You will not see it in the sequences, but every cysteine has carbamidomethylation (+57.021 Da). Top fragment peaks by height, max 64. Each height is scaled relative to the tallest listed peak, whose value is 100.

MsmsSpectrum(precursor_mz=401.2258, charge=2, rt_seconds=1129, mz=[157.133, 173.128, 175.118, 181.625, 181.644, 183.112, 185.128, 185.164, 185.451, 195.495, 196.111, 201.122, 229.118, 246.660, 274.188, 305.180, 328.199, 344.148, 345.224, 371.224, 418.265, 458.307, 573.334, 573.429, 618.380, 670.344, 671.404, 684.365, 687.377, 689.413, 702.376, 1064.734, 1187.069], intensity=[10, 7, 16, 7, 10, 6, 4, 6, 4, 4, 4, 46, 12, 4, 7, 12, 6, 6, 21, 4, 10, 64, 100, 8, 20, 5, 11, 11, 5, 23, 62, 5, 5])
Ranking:
1. VEDIGIR: 99%
PTMs: none; Formula: C34H60N10O12; Bond coverage: 5 of 6; Protein's organism: Saccharomyces cerevisiae; Residues the ladder does not order: G5-I6
Ions assigned: y(1) at 175.118; a(2) at 201.122; b(2) at 229.118; y(3)-NH3 at 328.199; b(3) at 344.148; y(3) at 345.224; y(4) at 458.307; y(5) at 573.334; y(6)-H2O at 684.365; y(6) at 702.376

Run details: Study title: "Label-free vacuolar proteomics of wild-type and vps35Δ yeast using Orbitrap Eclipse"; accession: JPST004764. This sample is of Saccharomyces cerevisiae origin. Experimental condition: strain: BY4741; material: isolated vacuoles; genotype: vps35 deletion; time: stationary phase. Enzyme used for proteolysis: trypsin. How were the spectra acquired? On Orbitrap Eclipse, using HCD.